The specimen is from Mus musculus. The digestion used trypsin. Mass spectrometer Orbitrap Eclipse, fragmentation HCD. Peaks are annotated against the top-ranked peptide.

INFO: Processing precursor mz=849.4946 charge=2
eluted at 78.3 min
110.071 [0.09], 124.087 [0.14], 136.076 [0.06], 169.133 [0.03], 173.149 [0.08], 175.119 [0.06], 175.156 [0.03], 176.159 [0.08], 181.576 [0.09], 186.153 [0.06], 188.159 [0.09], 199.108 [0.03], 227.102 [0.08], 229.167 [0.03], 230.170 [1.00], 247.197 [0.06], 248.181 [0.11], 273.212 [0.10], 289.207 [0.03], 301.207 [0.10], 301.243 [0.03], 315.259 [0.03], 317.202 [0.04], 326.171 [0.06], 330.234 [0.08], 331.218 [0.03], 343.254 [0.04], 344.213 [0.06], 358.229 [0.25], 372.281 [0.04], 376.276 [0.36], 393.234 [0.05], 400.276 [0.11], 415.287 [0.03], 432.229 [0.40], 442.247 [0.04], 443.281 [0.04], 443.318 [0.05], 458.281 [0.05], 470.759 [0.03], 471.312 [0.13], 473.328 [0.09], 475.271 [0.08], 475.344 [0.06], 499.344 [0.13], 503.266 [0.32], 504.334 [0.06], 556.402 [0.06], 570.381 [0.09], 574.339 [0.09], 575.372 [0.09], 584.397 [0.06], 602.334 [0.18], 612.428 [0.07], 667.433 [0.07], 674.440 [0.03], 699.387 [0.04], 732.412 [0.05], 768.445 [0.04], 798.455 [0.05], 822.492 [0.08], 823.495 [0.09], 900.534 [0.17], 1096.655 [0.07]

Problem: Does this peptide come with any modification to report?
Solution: Yes. Modification list: a TMT 6/10/11-plex tag on the N-terminus and a TMT 6/10/11-plex tag on K12.

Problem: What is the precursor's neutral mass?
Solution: 1696.975 Da. Working: subtract the proton mass 1.00728 from the m/z, then multiply by 2.

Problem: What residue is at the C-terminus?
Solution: Lysine, K.

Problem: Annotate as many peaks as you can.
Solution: {"y1 +K[+229.1629]": 376.276, "y2 +Q": 504.334, "y3 +A": 575.372, "y4 +V": 674.440, "y6 +PE": 900.534, "y8 +PV": 1096.655, "b1 +[+229.1629]-S": 317.202, "b2 +D": 432.229, "b3 +A": 503.266, "b4 +V": 602.334, "b5 +P": 699.387, "b6 +V": 798.455, "a1": 289.207, "a3": 475.271, "a4": 574.339, "internal-VPE": 326.171, "whole tag": 230.170}

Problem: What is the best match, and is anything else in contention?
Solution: {"[+229.1629]-SDAVPVPEVAQK[+229.1629]": "secure, 99%"}
Apparently also in the isolation window: [+229.1629]-AVVIYQEPPPK[+229.1629] (2+), giving b2 400.276, y2 473.328, b3 499.344, y3 570.381, b4 612.428, y4 667.433